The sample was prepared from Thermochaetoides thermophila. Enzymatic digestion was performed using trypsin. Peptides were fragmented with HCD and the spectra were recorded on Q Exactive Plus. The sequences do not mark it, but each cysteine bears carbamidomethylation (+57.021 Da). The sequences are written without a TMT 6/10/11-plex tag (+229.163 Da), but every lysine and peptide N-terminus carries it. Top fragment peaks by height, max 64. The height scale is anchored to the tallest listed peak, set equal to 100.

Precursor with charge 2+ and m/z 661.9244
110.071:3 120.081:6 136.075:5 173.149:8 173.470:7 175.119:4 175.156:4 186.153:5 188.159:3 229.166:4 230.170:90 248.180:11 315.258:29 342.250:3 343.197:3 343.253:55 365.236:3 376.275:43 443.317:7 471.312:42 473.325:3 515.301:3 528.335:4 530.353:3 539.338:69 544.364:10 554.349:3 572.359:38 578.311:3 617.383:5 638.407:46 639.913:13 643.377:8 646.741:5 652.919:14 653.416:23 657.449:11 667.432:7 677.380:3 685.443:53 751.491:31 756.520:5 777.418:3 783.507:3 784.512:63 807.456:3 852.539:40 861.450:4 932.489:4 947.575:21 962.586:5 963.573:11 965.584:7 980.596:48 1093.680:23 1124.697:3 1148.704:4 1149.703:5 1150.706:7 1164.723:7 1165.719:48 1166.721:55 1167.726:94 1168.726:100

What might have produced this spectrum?
LQTLVYK (99%)

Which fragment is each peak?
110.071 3 none
120.081 6 none
136.075 5 immonium Y
173.149 8 none
173.470 7 none
175.119 4 none
175.156 4 none
186.153 5 none
188.159 3 none
229.166 4 none
230.170 90 cleaved tag
248.180 11 none
315.258 29 a1
342.250 3 none
343.197 3 internal-QTL
343.253 55 b1
365.236 3 none
376.275 43 y1
443.317 7 a2
471.312 42 b2
473.325 3 none
515.301 3 none
528.335 4 none
530.353 3 none
539.338 69 y2
544.364 10 a3
554.349 3 b3-H2O
572.359 38 b3
578.311 3 none
617.383 5 none
638.407 46 y3
639.913 13 none
643.377 8 none
646.741 5 none
652.919 14 precursor-H2O 2+
653.416 23 precursor-NH3 2+
657.449 11 a4
667.432 7 b4-H2O
677.380 3 none
685.443 53 b4
751.491 31 y4
756.520 5 a5
777.418 3 none
783.507 3 none
784.512 63 b5
807.456 3 none
852.539 40 y5
861.450 4 none
932.489 4 none
947.575 21 b6
962.586 5 y6-H2O
963.573 11 y6-NH3
965.584 7 none
980.596 48 y6
1093.680 23 none
1124.697 3 none
1148.704 4 none
1149.703 5 none
1150.706 7 none
1164.723 7 none
1165.719 48 none
1166.721 55 none
1167.726 94 none
1168.726 100 none

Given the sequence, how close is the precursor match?
A theoretical m/z of 661.9260 puts the error at -2.5 ppm.

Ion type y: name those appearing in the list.
y1, y2, y3, y4, y5 and y6.

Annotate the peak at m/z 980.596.
m/z 980.596, ion y6, the last 6 residues (QTLVYK), charge 1+.